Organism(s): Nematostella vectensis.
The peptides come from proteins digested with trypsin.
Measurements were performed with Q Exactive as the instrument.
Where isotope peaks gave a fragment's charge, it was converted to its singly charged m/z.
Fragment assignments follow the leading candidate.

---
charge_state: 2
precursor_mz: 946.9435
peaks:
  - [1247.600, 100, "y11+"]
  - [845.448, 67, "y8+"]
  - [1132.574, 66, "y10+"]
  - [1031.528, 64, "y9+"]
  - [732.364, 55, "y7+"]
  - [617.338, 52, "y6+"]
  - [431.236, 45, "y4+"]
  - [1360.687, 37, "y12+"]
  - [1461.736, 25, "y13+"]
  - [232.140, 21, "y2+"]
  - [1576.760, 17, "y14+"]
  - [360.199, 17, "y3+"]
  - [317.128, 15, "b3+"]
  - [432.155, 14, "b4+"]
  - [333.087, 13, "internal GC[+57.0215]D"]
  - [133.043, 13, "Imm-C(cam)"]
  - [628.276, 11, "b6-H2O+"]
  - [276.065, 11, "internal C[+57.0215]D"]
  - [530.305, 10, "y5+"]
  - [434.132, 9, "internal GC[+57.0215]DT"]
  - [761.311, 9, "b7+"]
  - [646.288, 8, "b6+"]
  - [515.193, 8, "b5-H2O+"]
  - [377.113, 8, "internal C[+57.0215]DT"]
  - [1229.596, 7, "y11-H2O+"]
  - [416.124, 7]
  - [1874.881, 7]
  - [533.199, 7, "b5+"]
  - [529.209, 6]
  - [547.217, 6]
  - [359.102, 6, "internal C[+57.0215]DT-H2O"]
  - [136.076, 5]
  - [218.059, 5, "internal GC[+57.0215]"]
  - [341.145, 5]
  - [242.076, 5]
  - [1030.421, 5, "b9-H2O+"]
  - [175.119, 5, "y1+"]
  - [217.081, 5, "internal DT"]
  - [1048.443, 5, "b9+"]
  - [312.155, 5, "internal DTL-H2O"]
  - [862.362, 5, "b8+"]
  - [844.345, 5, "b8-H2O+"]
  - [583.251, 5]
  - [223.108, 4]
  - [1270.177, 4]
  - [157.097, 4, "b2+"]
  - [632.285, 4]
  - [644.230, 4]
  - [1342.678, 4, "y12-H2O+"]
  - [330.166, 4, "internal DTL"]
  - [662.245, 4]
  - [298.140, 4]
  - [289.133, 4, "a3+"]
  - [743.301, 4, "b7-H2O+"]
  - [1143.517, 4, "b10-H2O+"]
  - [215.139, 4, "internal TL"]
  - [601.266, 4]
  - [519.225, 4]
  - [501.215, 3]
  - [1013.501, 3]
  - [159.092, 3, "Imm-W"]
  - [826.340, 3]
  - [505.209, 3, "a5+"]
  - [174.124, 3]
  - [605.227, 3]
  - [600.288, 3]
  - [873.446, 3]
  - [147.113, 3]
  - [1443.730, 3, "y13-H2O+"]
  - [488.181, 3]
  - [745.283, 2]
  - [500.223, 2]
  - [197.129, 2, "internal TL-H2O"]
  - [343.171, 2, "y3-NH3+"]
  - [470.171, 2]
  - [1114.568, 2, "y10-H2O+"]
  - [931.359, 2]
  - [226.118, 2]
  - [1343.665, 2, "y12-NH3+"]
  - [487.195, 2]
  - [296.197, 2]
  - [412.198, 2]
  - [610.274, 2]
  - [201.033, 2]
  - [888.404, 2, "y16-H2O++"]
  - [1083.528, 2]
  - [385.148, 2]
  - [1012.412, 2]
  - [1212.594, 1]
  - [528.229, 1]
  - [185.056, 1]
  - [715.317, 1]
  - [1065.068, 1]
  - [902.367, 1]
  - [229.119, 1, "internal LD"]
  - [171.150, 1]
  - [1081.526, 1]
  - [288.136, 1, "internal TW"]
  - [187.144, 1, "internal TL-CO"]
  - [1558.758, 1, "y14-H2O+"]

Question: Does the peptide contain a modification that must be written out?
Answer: Affirmative: carbamidomethylation on C3.

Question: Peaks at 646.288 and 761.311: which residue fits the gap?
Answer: The residue mass of aspartate (D) is 115.027, which matches the gap of 115.023.

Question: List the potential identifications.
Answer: VGC[+57.0215]DTLDTWLDSVAQGR
Confidence: very high

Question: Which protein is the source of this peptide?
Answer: Dynein heavy chain, cytoplasmic (NEMVEDRAFT_v1g241316, A7RXA1), residues 4214 to 4230.